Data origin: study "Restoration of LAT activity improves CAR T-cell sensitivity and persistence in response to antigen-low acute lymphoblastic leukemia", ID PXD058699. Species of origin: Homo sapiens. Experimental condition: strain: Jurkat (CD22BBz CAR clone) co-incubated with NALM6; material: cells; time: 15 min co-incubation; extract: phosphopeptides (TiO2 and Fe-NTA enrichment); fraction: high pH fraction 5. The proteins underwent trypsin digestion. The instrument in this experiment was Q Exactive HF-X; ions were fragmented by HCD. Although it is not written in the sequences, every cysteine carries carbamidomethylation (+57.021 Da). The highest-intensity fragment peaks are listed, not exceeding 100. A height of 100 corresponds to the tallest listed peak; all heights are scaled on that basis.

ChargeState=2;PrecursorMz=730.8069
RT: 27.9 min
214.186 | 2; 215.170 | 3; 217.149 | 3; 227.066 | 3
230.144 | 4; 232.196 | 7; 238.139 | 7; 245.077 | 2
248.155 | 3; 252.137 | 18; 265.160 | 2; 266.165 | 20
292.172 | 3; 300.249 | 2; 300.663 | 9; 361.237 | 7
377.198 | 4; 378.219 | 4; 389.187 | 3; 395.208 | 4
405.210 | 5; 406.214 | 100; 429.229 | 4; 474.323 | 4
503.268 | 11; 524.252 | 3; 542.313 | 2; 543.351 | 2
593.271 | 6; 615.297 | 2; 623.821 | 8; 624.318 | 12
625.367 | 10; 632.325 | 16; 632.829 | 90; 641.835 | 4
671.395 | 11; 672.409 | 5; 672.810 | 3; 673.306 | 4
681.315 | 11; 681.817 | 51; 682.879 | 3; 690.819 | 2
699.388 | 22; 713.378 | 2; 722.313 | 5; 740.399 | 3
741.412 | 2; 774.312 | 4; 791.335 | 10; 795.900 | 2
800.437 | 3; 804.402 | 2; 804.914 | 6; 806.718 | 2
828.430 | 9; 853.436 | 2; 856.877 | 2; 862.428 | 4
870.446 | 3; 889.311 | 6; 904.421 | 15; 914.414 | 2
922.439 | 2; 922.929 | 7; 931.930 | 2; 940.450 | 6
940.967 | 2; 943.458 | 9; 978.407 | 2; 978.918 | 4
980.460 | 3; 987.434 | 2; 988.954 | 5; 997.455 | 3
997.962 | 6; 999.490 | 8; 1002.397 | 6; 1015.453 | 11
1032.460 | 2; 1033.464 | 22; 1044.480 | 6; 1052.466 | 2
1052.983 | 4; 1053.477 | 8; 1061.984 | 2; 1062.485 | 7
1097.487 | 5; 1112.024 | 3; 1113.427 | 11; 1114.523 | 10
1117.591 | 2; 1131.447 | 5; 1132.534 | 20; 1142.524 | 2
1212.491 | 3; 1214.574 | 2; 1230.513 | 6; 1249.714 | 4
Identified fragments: b2-H2O (214.19); b2-NH3 (215.17); b2 (232.20); y2-H2O (248.16); y2 (266.17); b3 (361.24); y3-H2O (377.20); y3 (395.21); b4 (474.32); y4 (524.25); y5-H3PO4 (593.27); parent-H3PO4^2 (681.82); y6-H3PO4 (722.31); y7-H3PO4 (889.31); y8-H3PO4 (1002.40); y9-H3PO4 (1131.45); b10-H3PO4 (1212.49); y10-H3PO4 (1230.51)
Potential peptides:
#1 K(+4)VELS(ph)ES(ph)EEDK(+4): firm
PTMs: a SILAC label on K1, phosphorylation on S5, phosphorylation on S7 and a SILAC label on K11; Molecular formula: C53H83[2H]8N13O30P2; Calculated monoisotopic mass: 1459.5972 Da; Mass error: +1.4 ppm; Backbone bonds with an ion: 6 of 10; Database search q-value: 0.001; Species: Homo sapiens